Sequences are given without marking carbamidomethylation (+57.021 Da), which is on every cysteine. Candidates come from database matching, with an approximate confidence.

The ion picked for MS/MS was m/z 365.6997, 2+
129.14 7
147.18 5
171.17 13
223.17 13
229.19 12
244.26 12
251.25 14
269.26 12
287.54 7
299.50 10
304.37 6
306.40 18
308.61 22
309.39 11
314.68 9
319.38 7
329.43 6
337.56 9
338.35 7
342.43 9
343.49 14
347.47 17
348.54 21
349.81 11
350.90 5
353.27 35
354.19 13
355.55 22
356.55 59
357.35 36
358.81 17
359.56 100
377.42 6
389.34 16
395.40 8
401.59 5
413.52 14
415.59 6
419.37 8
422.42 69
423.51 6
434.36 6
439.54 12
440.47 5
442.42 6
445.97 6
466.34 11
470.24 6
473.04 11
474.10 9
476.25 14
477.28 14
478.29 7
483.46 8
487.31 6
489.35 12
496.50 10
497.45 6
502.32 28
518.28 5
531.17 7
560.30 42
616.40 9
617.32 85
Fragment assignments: 129.14 [y1-H2O], 147.18 [y1], 171.17 [b2], 244.26 [y2], 356.55 [parent-H2O(2+)], 470.24 [b5-NH3], 487.31 [b5], 489.35 [y4], 560.30 [y5], 617.32 [y6]
Candidate sequences:
* LGANMPK, probability 99%
Molecular formula: C31H55N9O9S
Error: +0.7 ppm
Explained intensity: 24%
Bonds covered: 5 of 6
Neutral mass: 729.385 Da
Order not shown by the fragments: N4-M5

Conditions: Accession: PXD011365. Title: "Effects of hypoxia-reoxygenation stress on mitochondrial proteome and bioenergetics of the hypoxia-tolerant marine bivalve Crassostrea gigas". The analysed material came from Magallana gigas. Sample conditions: material: gill mitochondria; extract: phosphoprotein-enriched mitochondrial proteins. Protein cleavage by trypsin. Fragment masses are of low resolution, good to about 0.5 m/z.